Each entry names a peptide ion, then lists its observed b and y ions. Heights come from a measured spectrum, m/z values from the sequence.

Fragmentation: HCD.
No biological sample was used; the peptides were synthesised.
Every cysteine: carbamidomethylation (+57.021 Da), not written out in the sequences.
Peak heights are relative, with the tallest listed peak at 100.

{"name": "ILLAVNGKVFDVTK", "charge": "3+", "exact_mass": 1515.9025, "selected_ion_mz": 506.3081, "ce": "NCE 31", "msms": [[147.113, 23, "y1"], [227.175, 100, "b2"], [248.160, 30, "y2"], [305.166, 2, "y5^2"], [340.259, 15, "b3"], [347.229, 20, "y3"], [411.297, 9, "b4"], [447.258, 8, "y8^2"], [462.256, 22, "y4"], [504.280, 43, "y9^2"], [510.365, 3, "b5"], [553.814, 84, "y10^2"], [589.332, 50, "y11^2"], [609.324, 65, "y5"], [645.874, 68, "y12^2"], [702.417, 21, "y13^2"], [708.393, 64, "y6"], [809.524, 2, "b8"], [893.509, 4, "y8"], [1007.552, 80, "y9"], [1106.620, 24, "y10"], [1177.658, 14, "y11"]]}

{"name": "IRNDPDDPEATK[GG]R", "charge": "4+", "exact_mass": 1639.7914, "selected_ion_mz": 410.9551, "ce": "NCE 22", "msms": [[175.119, 3, "y1"], [250.135, 25, "b4^2"], [259.656, 3, "y3^2"], [270.192, 3, "b2"], [272.484, 18, "y6^3"], [295.174, 6, "y4^2"], [298.661, 7, "b5^2"], [310.826, 1, "y7^3"], [356.175, 23, "b6^2"], [381.519, 9, "y9^3"], [384.235, 6, "b3"], [408.222, 100, "y6^2"], [413.688, 31, "b7^2"], [417.257, 7, "y2"], [462.215, 5, "b8^2"], [465.736, 20, "y7^2"], [499.262, 57, "b4"], [518.305, 18, "y3"], [523.249, 6, "y8^2"], [526.736, 5, "b9^2"], [571.775, 17, "y9^2"], [589.342, 25, "y4"], [596.315, 3, "b5"], [711.342, 11, "b6"], [718.384, 10, "y5"], [815.437, 5, "y6"], [826.369, 23, "b7"]]}

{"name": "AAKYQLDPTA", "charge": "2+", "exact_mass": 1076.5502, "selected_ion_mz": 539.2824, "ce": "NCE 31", "msms": [[143.081, 11, "b2"], [191.103, 21, "y2"], [271.176, 10, "b3"], [288.155, 100, "y3"], [395.708, 16, "b7^2"], [403.182, 17, "y4"], [434.240, 20, "b4"], [444.235, 5, "b8^2"], [494.759, 9, "b9^2"], [516.266, 2, "y5"], [562.298, 20, "b5"], [644.325, 2, "y6"], [675.382, 27, "b6"], [790.409, 97, "b7"], [887.462, 2, "b8"], [935.483, 8, "y8"], [988.510, 4, "b9"]]}

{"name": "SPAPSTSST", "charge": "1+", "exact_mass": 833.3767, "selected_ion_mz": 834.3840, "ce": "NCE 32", "msms": [[185.092, 13, "b2"], [256.129, 17, "b3"], [440.214, 9, "b5"], [482.209, 5, "y5"], [541.262, 9, "b6"], [579.262, 100, "y6"], [650.299, 13, "y7"], [747.352, 6, "y8"]]}

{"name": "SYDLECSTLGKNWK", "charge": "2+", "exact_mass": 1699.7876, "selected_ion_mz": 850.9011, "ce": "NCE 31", "msms": [[147.113, 11, "y1"], [251.103, 26, "b2"], [333.192, 16, "y2"], [366.130, 100, "b3"], [447.235, 20, "y3"], [479.214, 11, "b4"], [547.277, 7, "y9^2"], [575.330, 8, "y4"], [608.256, 8, "b5"], [611.798, 4, "y10^2"], [632.352, 35, "y5"], [668.340, 16, "y11^2"], [725.853, 16, "y12^2"], [745.436, 14, "y6"], [768.287, 3, "b6"], [807.385, 4, "y13^2"], [846.483, 14, "y7"], [933.515, 23, "y8"], [1069.451, 1, "b9"], [1093.546, 38, "y9"], [1222.589, 26, "y10"], [1335.673, 6, "y11"], [1368.610, 4, "b12"], [1450.699, 10, "y12"]]}

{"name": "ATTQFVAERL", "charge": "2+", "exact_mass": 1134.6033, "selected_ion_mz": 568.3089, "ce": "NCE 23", "msms": [[132.102, 8, "y1"], [173.092, 24, "b2"], [288.203, 11, "y2"], [402.198, 14, "b4"], [417.246, 15, "y3"], [431.743, 12, "y7^2"], [482.267, 57, "y8^2"], [488.283, 69, "y4"], [502.762, 19, "b9^2"], [532.790, 7, "y9^2"], [549.267, 15, "b5"], [587.351, 75, "y5"], [648.335, 9, "b6"], [719.372, 4, "b7"], [734.420, 100, "y6"], [848.415, 2, "b8"], [862.478, 31, "y7"], [963.526, 26, "y8"]]}

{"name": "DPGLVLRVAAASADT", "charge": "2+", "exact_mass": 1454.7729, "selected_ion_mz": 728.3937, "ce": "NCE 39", "msms": [[120.066, 26, "y1"], [213.087, 54, "b2"], [235.092, 33, "y2"], [270.108, 100, "b3"], [306.130, 1, "y3"], [376.227, 11, "b7^2"], [383.193, 27, "b4"], [393.162, 2, "y4"], [425.761, 5, "b8^2"], [461.279, 6, "b9^2"], [482.261, 13, "b5"], [496.798, 5, "b10^2"], [532.317, 1, "b11^2"], [595.345, 3, "b6"], [751.446, 9, "b7"], [861.442, 4, "y9"], [974.527, 11, "y10"], [992.589, 9, "b10"], [1063.626, 6, "b11"], [1073.595, 16, "y11"], [1150.658, 5, "b12"], [1186.679, 2, "y12"], [1221.695, 6, "b13"], [1243.700, 4, "y13"], [1336.722, 1, "b14"]]}

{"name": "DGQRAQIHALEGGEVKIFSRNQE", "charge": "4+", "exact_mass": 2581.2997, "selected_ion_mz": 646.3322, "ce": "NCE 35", "msms": [[148.060, 43, "y1"], [173.056, 3, "b2"], [264.630, 1, "b5^2"], [301.114, 1, "b3"], [328.659, 6, "b6^2"], [385.201, 4, "b7^2"], [390.162, 3, "y3"], [445.225, 4, "b13^3"], [453.731, 95, "b8^2"], [455.237, 1, "y12^3"], [457.215, 5, "b4"], [489.249, 95, "b9^2"], [511.275, 9, "y8^2"], [528.253, 6, "b5"], [545.791, 28, "b10^2"], [560.809, 4, "y9^2"], [601.655, 3, "b17^3"], [605.311, 4, "y16^3"], [610.313, 41, "b11^2"], [625.330, 2, "y10^2"], [633.295, 39, "y5"], [638.823, 14, "b12^2"], [653.841, 2, "y11^2"], [656.311, 32, "b6"], [667.334, 36, "b13^2"], [682.352, 6, "y12^2"], [709.371, 3, "y19^3"], [731.855, 60, "b14^2"], [746.873, 5, "y13^2"], [769.395, 49, "b7"], [780.363, 100, "y6"], [803.415, 5, "y14^2"], [838.934, 6, "y15^2"], [845.437, 2, "b16^2"], [893.448, 59, "y7"], [906.454, 12, "b8"], [907.463, 6, "y16^2"], [977.491, 6, "b9"], [1021.543, 15, "y8"], [1090.575, 3, "b10"], [1120.611, 4, "y9"], [1219.618, 1, "b11"]]}

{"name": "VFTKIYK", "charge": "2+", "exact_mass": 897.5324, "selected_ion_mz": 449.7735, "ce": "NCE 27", "msms": [[147.113, 13, "y1"], [247.144, 25, "b2"], [310.176, 16, "y2"], [326.705, 4, "y5^2"], [348.192, 3, "b3"], [400.239, 43, "y6^2"], [423.260, 15, "y3"], [476.287, 2, "b4"], [551.355, 11, "y4"], [589.371, 5, "b5"], [652.403, 100, "y5"], [752.434, 4, "b6"], [799.471, 54, "y6"]]}